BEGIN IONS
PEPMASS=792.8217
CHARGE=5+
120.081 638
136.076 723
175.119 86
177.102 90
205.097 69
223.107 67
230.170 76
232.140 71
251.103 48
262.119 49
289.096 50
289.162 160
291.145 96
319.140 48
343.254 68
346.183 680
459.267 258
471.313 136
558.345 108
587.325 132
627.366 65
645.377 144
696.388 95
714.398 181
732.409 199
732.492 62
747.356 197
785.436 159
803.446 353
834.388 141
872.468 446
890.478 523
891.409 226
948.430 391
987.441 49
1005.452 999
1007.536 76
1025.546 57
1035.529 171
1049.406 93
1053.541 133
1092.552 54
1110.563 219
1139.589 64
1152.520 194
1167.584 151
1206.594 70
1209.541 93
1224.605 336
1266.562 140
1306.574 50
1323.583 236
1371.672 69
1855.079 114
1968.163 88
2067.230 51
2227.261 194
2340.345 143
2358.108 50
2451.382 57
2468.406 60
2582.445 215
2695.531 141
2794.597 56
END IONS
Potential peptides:
1. MPC[Carbamidomethyl]AEDYLSVVLNQLC[Carbamidomethyl]VLHEK[TMT6plex]TPVSDRVTK[TMT6plex]: good, 90%
Modifications: carbamidomethylation on C3, carbamidomethylation on C16, a TMT 6/10/11-plex tag on K21 and a TMT 6/10/11-plex tag on K30
Chemical formula: C167[13C]8H289N43[15N]2O52S3
Calculated monoisotopic mass: 3959.0724 Da
Protein's organism: Homo sapiens
Measured neutral mass: 3959.072 Da
Order not shown by the fragments: M1-V10, H19-D26, R27-K30
Peak identities:
mz,ion
732.492,y4
1855.079,y12
1968.163,y13 +L
2067.230,y14 +V
2227.261,y15 +C[Carbamidomethyl]
2340.345,y16 +L
2468.406,y17 +Q
2582.445,y18 +N
2695.531,y19 +L
2794.597,y20 +V
459.267,y6-NH3^2
2451.382,y17-NH3
1049.406,b9-H2O
136.076,imm Y
230.170,intact tag

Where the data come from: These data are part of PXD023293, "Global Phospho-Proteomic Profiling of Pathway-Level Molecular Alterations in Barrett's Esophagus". Source organism: Homo sapiens. Biopsies lysed in 8 M urea, homogenized, reduced/alkylated, trypsin digested, TMT-11plex labelled and pooled; offline reverse-phase fractionation (discovery cohort); TiO2 phosphopeptide enrichment; Easy nLC 1200 nanoflow LC on Q Exactive HF-X, HCD; MaxQuant search. Conditions of this sample: material: esophageal biopsy; multiplexed: Barrett's esophagus, paired adjacent normal and non-Barrett's control biopsies. Peptides were produced with trypsin as the protease. Mass spectrometer: Q Exactive HF-X. Processing: isotope clusters collapsed and converted to charge 1; other peaks left as measured.